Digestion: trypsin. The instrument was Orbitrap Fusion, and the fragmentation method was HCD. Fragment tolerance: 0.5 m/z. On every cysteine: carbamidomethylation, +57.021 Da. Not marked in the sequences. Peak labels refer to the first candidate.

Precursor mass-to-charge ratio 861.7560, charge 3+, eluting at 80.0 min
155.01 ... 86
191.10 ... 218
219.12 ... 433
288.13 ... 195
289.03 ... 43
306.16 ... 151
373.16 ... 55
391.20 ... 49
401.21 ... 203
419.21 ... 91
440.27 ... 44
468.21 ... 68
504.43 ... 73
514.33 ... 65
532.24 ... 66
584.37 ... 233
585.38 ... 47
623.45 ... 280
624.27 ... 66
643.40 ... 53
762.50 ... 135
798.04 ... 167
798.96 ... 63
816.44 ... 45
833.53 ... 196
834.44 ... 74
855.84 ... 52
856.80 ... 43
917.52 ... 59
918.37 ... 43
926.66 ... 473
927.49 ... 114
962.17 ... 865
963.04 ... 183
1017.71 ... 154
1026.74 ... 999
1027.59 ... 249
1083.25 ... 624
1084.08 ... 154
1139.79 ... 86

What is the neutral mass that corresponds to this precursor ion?
Result 2582.246 Da; calc: (m/z − 1.00728) × 3.

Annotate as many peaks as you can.
584.37: y6 | 623.45: y12²⁺ | 762.50: y14²⁺ +YD | 798.04: y15²⁺ +A | 833.53: y16²⁺ +A | 926.66: y18²⁺ +EG | 962.17: y19²⁺ +A | 1026.74: y20²⁺ +E | 1083.25: y21²⁺ +L | 219.12: b2 +M[Oxidation]A | 306.16: b3 +S | 419.21: b4 +L | 532.24: b5 +L | 917.52: y18-H2O²⁺ | 1017.71: y20-H2O²⁺ | 401.21: b4-H2O | 514.33: b5-H2O | 643.40: b6-H2O | 191.10: a2 | 391.20: a4 | 288.13: y2 or b3-H2O | 1139.79: y22²⁺ or b23-H2O²⁺ | 585.38: y6 13C

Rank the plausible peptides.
{"M[Oxidation]ASLLEAEGAAYDVAGYRDAPAGLR": "near certain, 99%"}

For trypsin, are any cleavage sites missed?
1, on the C-terminal side of R18.

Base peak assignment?
The signal at m/z 1026.74 is annotated y20²⁺: the last 20 residues (EAEGAAYDVAGYRDAPAGLR), charge 2+.

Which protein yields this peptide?
phosphoserine transaminase (HKX05_09055, A0A7Y7QUD0, Sphingomonas sanguinis), residues 332 to 356; number of other genes with the same peptide: 4.